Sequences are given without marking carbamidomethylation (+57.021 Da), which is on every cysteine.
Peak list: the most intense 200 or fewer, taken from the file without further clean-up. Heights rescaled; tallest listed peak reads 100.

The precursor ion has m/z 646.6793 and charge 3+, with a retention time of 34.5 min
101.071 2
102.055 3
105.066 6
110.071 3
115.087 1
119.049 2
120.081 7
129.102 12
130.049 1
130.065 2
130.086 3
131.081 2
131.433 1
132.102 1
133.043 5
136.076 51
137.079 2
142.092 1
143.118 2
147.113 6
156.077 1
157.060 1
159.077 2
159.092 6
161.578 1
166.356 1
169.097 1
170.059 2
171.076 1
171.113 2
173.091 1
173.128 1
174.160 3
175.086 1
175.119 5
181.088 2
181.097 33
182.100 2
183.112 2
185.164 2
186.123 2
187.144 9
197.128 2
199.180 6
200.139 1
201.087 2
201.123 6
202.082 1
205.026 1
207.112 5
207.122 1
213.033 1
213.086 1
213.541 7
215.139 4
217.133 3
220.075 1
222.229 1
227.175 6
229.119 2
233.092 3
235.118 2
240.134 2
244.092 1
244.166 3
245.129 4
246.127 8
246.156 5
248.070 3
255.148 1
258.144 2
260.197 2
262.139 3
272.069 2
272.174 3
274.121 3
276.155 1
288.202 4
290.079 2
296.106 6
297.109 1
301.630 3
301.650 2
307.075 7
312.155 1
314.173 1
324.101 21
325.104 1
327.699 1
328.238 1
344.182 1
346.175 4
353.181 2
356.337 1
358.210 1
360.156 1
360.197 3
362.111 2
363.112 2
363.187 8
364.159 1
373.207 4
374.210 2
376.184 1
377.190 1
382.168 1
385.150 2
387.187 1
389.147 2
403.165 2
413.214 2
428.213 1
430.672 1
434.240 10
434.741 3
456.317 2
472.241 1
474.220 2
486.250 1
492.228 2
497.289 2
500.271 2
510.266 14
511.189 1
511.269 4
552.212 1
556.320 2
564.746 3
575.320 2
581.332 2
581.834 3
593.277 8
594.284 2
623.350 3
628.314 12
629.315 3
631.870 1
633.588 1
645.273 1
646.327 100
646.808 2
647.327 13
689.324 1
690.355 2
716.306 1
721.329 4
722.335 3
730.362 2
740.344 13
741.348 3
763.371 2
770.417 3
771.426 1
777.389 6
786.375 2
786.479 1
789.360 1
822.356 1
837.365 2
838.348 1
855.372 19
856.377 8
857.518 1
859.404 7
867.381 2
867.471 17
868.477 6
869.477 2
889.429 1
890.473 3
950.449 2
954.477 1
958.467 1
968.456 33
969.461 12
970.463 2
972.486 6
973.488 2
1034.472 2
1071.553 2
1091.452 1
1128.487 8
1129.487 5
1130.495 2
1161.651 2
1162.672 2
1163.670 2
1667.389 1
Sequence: TIEEKEEIVPFLPHEK
Posterior probability: 99%
Modifications: none | Elemental formula: C89H140N20O28 | Monoisotopic mass: 1937.0146 Da | Precursor error: +0.8 ppm | Intensity explained: 18% | Bonds covered: 12 of 15 | Precursor neutral mass: 1937.016 Da | Termini: one end was not made by the enzyme | Order not shown by the fragments: T1-I2, E4-E6
Peak labels: y1 (147.113); y2 (276.155); y3 (413.214); y3 2+ (207.112); y4 (510.266); y5 (623.350); y6 (770.417); y7 (867.471); y7 2+ (434.240); b2 (215.139); b3 (344.182); b6 (730.362); b7 (859.404); b8 (972.486); b9 (1071.553); y1-H2O (129.102); y1-NH3 (130.086); y2-H2O (258.144); b2-H2O (197.128); b8-H2O (954.477); a2 (187.144); immonium E (102.055); immonium H (110.071); immonium F (120.081); y7 2+ isotope (434.741); y4 isotope (511.269); y6 isotope (771.426); y7 isotope (868.477); y7 2nd isotope (869.477); b8 isotope (973.488)

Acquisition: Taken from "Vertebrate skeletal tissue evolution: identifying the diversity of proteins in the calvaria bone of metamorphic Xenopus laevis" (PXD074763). The sample was sourced from Xenopus laevis. Sample details: material: calvaria bone (frontoparietal); time: stage NF60 (metamorphic tadpole). The digesting enzyme was trypsin. Instrument used: Q Exactive HF-X. Fragmentation used: HCD.